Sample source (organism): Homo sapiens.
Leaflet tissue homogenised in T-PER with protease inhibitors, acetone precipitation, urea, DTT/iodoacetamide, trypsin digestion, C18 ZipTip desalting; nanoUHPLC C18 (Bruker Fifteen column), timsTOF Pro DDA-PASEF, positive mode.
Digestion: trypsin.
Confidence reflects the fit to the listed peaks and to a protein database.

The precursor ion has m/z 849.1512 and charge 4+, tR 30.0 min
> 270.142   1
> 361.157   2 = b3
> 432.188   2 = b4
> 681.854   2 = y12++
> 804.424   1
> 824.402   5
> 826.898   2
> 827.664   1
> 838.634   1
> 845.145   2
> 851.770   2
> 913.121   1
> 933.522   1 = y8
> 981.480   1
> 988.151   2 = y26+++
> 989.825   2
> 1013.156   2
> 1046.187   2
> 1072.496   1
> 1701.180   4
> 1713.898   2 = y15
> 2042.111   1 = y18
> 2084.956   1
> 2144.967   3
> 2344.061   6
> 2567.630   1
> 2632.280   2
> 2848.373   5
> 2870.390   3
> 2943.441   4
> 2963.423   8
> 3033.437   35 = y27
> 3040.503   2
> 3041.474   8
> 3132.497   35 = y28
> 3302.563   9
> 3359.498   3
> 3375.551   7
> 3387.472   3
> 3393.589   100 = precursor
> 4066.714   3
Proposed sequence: TC[+57.0215]VADESAENC[+57.0215]DKSLHTLFGD[-18.0106]KLC[+57.0215]TVATLR
How sure: very low
Alternatives: TC[+57.0215]VADESAENC[+57.0215]DKSLHT[-18.0106]LFGDKLC[+57.0215]TVATLR - very low
Too few site-determining ions to place the modification firmly.
Observed mass: 3392.576 Da